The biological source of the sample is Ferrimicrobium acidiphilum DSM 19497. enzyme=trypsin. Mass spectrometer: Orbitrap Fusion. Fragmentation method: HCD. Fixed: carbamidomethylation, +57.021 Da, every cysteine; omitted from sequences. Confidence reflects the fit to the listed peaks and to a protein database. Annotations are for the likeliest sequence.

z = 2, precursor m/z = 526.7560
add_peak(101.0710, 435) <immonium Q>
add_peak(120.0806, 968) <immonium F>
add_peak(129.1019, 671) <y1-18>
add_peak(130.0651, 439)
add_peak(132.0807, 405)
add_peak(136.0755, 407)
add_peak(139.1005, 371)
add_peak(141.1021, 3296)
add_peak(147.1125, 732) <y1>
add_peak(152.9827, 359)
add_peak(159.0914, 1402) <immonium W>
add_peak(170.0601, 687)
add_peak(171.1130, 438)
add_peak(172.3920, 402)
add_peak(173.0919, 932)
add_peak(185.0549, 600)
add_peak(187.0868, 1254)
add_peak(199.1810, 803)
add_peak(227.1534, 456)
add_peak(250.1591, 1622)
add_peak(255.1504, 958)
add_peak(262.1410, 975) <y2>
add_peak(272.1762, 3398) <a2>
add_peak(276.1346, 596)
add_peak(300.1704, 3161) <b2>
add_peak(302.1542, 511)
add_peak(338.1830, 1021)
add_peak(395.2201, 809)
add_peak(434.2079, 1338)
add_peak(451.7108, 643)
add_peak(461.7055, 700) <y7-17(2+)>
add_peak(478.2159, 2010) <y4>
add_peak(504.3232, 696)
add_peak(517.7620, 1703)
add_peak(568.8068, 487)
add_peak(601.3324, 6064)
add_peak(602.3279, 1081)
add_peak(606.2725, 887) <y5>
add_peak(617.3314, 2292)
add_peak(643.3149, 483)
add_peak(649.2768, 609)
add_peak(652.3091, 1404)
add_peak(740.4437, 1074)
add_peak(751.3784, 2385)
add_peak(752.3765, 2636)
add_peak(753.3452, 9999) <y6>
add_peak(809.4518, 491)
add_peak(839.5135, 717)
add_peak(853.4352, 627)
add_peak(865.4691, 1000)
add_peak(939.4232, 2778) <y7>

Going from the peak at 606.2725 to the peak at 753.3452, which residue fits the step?
Gap of 147.0727 observed, consistent with residue mass 147.0684 for phenylalanine (F).

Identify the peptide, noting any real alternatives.
LWFQSEDK
Reliability: very strong

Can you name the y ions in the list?
y1, y2, y4, y5, y6 and y7.

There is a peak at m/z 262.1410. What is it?
At m/z 262.1410: y2, corresponding to the last 2 residues (DK), charge 1+.

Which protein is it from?
TIGR04255 family protein (FEAC_19840, A0A0D8FTJ7), residues 83 to 90.